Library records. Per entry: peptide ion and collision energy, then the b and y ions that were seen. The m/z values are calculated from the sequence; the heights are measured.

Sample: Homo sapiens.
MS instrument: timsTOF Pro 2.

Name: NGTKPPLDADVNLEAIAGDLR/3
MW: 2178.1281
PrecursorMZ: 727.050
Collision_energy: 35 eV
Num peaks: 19
273.119 40 b(3)
288.203 84 y(2)
401.214 8 b(4)
505.251 32 b(10)++
531.289 49 y(5)
554.785 55 b(11)++
611.807 100 b(12)++
644.373 57 y(6)
668.349 78 b(13)++
715.410 87 y(7)
736.373 52 y(14)++
844.452 62 y(8)
860.449 31 b(17)++
894.468 29 b(9)
957.536 51 y(9)
1009.495 18 b(10)
1071.579 21 y(10)
1108.563 55 b(11)
1222.606 32 b(12)

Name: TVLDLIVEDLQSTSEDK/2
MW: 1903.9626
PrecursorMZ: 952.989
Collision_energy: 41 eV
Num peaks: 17
391.182 41 y(3)
429.234 86 b(4)
478.214 49 y(4)
542.318 81 b(5)
579.262 40 y(5)
655.403 100 b(6)
666.294 86 y(6)
754.471 68 b(7)
794.353 43 y(7)
883.513 51 b(8)
907.437 68 y(8)
998.540 23 b(9)
1022.464 60 y(9)
1151.506 54 y(10)
1239.683 17 b(11)
1250.575 38 y(11)
1363.659 62 y(12)

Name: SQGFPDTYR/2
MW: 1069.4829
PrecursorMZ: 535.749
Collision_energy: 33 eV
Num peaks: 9
216.098 26 b(2)
273.119 34 b(3)
338.182 18 y(2)
420.188 47 b(4)
439.230 25 y(3)
554.257 37 y(4)
651.310 90 y(5)
798.378 18 y(6)
855.400 100 y(7)

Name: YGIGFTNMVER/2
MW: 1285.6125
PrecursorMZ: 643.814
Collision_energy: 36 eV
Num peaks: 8
334.176 49 b(3)
534.270 93 y(4)
648.313 35 y(5)
749.361 56 y(6)
896.429 77 y(7)
953.451 100 y(8)
1112.508 57 b(10)
1123.556 53 y(10)

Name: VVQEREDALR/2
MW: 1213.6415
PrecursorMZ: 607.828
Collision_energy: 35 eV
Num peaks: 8
288.203 77 y(2)
327.203 20 b(3)
359.240 46 y(3)
603.310 100 y(5)
741.389 50 b(6)
856.416 46 b(7)
927.453 35 b(8)
1040.537 67 b(9)

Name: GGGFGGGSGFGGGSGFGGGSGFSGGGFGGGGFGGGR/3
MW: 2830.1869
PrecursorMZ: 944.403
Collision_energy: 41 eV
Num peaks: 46
289.162 30 y(3)
346.183 13 y(4)
361.172 26 y(9)++
376.162 35 b(5)
433.183 16 b(6)
434.707 20 y(10)++
490.204 24 b(7)
491.728 42 y(12)++
493.252 47 y(5)
520.239 36 y(13)++
550.273 11 y(6)
563.755 37 y(14)++
577.237 16 b(8)
607.295 40 y(7)
634.258 21 b(9)
664.316 37 y(8)
709.316 36 y(17)++
721.338 100 y(9)
737.827 32 y(18)++
766.337 16 y(19)++
781.326 18 b(10)
794.848 39 y(20)++
838.348 26 b(11)
868.382 24 y(21)++
868.406 56 y(10)
895.369 22 b(12)
896.893 80 y(22)++
925.427 12 y(11)
940.409 10 y(23)++
952.391 39 b(13)
982.449 26 y(12)
997.430 22 y(25)++
1025.941 28 y(26)++
1039.423 20 b(14)
1039.470 32 y(13)
1096.444 19 b(15)
1126.502 30 y(14)
1127.986 11 y(28)++
1171.502 30 y(29)++
1200.013 36 y(30)++
1243.513 16 b(16)
1257.034 13 y(32)++
1300.534 4 b(17)
1357.556 17 b(18)
1414.577 17 b(19)
1417.624 13 y(17)